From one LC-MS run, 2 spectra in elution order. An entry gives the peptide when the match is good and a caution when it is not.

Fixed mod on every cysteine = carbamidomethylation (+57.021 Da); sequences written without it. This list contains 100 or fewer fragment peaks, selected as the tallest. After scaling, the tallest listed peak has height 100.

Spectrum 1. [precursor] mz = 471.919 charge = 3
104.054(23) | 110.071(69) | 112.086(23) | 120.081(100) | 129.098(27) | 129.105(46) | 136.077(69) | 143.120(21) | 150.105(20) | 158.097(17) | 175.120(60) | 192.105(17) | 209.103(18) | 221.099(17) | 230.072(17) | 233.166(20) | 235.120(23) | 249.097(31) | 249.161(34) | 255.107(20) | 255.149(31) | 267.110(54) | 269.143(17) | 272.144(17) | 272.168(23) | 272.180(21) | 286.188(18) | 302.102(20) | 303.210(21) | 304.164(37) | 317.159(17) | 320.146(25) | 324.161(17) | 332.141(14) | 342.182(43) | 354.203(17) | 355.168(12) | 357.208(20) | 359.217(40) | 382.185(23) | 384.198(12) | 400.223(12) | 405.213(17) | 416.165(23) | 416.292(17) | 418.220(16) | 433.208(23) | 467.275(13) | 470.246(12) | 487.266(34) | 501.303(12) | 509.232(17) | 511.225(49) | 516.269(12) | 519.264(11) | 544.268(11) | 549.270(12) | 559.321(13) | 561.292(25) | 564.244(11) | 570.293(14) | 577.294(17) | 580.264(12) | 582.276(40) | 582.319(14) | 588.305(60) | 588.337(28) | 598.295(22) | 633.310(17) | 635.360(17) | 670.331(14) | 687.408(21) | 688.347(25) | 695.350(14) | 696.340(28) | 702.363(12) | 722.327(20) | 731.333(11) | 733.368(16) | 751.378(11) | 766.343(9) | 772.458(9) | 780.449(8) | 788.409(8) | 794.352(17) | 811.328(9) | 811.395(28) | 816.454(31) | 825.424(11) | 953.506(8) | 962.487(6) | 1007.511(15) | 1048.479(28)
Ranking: {"FLAEHEAEALRK": "40%"}
What each peak is: 110.071 [Imm-H]; 112.086 [Imm-R-NH3]; 120.081 [Imm-F]; 233.166 [a(2)]; 286.188 [y(2)-NH3]; 303.210 [y(2)]; 355.168 [b(6)-H2O²⁺]; 416.292 [y(3)]; 577.294 [y(10)²⁺]; 598.295 [b(5)]; 687.408 [y(6)]; 816.454 [y(7)]; 953.506 [y(8)]

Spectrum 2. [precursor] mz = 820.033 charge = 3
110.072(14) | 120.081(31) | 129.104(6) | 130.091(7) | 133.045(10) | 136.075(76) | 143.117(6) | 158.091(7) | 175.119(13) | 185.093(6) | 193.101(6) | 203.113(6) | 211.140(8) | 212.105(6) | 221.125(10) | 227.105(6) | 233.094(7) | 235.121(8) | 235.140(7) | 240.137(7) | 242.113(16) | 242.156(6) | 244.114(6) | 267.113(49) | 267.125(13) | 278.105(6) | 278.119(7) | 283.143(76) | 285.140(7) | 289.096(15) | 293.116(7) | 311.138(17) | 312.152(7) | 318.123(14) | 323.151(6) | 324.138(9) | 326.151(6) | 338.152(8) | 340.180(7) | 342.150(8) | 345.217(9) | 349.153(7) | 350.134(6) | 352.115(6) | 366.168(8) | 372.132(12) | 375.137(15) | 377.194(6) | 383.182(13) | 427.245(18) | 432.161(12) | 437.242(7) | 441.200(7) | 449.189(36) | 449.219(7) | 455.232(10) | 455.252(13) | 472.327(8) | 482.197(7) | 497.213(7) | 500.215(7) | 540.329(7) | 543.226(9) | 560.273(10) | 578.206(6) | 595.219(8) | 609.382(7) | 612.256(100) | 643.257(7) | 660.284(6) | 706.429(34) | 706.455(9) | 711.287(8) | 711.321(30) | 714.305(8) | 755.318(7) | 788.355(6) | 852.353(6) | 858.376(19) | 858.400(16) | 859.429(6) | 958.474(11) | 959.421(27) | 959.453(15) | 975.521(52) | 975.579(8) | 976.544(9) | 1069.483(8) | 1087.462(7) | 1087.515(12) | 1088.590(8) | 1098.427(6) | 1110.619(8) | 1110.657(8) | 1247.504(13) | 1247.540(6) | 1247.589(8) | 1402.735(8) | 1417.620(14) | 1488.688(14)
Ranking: unassigned

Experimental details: The sample material stems from Mus musculus. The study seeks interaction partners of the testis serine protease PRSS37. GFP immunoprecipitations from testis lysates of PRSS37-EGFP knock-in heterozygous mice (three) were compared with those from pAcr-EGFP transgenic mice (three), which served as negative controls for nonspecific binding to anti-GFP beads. Digest: trypsin. Run on TripleTOF 5600.